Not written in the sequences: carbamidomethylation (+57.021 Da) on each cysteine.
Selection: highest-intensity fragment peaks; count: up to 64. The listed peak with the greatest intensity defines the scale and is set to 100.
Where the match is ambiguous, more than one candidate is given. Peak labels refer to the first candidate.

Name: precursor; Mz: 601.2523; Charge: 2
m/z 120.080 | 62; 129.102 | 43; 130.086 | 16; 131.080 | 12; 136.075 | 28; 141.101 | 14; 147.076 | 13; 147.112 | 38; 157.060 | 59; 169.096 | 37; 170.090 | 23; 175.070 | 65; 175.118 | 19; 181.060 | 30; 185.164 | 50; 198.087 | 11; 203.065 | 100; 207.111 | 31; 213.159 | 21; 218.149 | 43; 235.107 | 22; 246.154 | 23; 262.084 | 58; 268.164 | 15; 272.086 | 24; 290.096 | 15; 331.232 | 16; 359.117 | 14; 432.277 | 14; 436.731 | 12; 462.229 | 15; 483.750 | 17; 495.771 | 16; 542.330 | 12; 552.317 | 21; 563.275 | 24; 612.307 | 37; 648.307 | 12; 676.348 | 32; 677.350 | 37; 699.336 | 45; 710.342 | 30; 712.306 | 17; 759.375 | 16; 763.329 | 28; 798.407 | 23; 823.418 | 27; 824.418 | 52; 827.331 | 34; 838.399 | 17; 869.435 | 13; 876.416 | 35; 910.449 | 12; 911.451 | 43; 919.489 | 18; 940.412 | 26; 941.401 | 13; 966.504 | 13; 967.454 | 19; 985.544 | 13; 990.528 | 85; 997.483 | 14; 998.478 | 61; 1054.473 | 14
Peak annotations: imm(F) at 120.080; y1 at 175.118; b2-64 at 198.087; b2 at 262.084; y5-64 at 648.307; y5 at 712.306; y6-64 at 763.329; y6 at 827.331; y7-64 at 876.416; y7 at 940.412
Top candidate: NM[Oxidation]LDQDFM[Oxidation]R (high, 90%)
Mods: oxidation on M2 and oxidation on M8 | Theoretical neutral mass: 1200.4903 Da | Mass error: -0.2 ppm | Bond coverage: 4 of 8 | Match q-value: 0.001 | Protein: Serine/threonine-protein phosphatase 4 regulatory subunit 1 (ppfr-1, G5ECH5) | Neutral mass: 1200.490 Da

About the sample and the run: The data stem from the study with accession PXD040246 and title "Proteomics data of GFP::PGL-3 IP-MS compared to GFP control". The sample was prepared from Caenorhabditis elegans. Sample details: material: embryos; treatment: heat stress (26 °C); extract: GFP-Trap immunoprecipitation. Proteins were proteolysed with trypsin. Data were collected with HCD fragmentation on Orbitrap Exploris 480.